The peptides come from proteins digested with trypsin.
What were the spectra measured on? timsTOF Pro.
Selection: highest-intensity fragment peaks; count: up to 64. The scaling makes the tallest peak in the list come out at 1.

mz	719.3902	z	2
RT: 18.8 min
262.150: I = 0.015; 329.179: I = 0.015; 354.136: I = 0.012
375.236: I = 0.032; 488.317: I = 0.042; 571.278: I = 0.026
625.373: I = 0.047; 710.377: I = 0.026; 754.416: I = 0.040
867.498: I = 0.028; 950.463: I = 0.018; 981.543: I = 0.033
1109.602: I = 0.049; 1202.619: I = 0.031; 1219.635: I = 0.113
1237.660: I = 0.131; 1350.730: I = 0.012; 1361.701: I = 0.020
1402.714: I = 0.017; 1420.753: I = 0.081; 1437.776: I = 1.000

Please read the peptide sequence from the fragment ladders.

The precursor at m/z 719.3902, charge 2+, has a neutral mass of 1436.766 Da.

Reading the y ions from the C-terminus, with water plus a proton (19.018) as the start:
y2 262.150: +243.132 = possibly D + K, or R + S
y3 375.236: +113.086 = L/I
y4 488.317: +113.081 = L/I
y5 625.373: +137.056 = H
y6 754.416: +129.043 = E
y7 867.498: +113.082 = L/I
y8 981.543: +114.045 = N
y9 1109.602: +128.059 = Q
y10 1237.660: +128.058 = Q
y11 1350.730: +113.070 = L/I
Remainder from the last y ion to MH+: 87.04 = S

b series, read from the N-terminus, beginning at a proton (1.007):
b ion 329.179: +328.172 = a stretch of undetermined residues
b ion 571.278: +242.099 = possibly N + Q
b ion 950.463: +379.185 = a stretch of undetermined residues

So far the sequence reads SLQQNLEHLL[243.132], with masses in place of the unread parts. L = Leu or Ile.

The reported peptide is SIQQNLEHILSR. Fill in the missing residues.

- SR: calculated 243.133, observed 243.132
Total: 1436.774 Da calculated, 1436.766 Da from the precursor.

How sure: very strong
Ions assigned: 262.150 = y2+ | 329.179 = b3+ | 375.236 = y3+ | 488.317 = y4+ | 571.278 = b5+ | 625.373 = y5+ | 710.377 = prec-H2O++ | 754.416 = y6+ | 867.498 = y7+ | 950.463 = b8+ | 981.543 = y8+ | 1109.602 = y9+ | 1219.635 = y10-H2O+ | 1237.660 = y10+ | 1350.730 = y11+ | 1437.776 = prec+